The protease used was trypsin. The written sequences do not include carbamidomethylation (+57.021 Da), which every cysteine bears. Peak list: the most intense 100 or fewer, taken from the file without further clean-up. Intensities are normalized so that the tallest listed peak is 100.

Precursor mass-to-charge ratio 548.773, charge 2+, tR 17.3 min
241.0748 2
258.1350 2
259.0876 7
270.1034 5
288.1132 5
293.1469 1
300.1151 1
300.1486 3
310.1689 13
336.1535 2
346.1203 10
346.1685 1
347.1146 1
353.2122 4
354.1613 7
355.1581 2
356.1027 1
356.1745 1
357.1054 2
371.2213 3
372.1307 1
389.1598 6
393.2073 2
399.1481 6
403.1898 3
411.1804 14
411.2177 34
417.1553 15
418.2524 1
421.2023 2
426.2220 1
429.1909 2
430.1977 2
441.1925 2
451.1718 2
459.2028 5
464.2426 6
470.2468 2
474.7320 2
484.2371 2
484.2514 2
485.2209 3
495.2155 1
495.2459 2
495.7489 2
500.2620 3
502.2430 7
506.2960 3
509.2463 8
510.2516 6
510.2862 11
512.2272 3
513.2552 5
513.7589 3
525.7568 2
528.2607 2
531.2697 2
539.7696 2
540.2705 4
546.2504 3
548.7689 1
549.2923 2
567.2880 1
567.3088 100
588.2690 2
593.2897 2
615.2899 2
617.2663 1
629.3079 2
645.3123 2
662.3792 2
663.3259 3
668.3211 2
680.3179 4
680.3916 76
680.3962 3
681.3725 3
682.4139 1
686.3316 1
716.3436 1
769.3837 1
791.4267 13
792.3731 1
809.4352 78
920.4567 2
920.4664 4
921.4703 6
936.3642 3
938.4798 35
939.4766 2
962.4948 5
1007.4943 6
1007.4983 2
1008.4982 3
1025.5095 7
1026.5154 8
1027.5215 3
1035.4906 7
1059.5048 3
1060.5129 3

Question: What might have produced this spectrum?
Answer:
- ASEELGVTYK - 0.99

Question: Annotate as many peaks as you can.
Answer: 270.1034 [b3-H2O] | 288.1132 [b3] | 293.1469 [y2-NH3] | 310.1689 [y2] | 346.1203 [int(SEE)] | 393.2073 [y3-H2O] | 399.1481 [b4-H2O] | 411.2177 [y3] | 417.1553 [b4] | 421.2023 [int(GVTY)] | 429.1909 [int(EELG)] | 459.2028 [int(SEEL)] | 510.2862 [y4] | 512.2272 [b5-H2O] | 513.2552 [y9 2+] | 513.7589 [y9 2+ iso1] | 539.7696 [parent-H2O 2+] | 540.2705 [parent-NH3 2+] | 567.3088 [y5] | 662.3792 [y6-H2O] | 668.3211 [b7-H2O] | 680.3962 [y6] | 686.3316 [b7] | 791.4267 [y7-H2O] | 809.4352 [y7] | 920.4664 [y8-H2O] | 938.4798 [y8] | 939.4766 [y8 iso1] | 1007.4983 [y9-H2O] | 1008.4982 [y9-H2O iso1] | 1025.5095 [y9] | 1026.5154 [y9 iso1] | 1027.5215 [y9 iso2]

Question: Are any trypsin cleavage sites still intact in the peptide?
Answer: None were missed.

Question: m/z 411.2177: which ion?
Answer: The identity of the m/z 411.2177 peak is y3: the last 3 residues (TYK), charge 1+.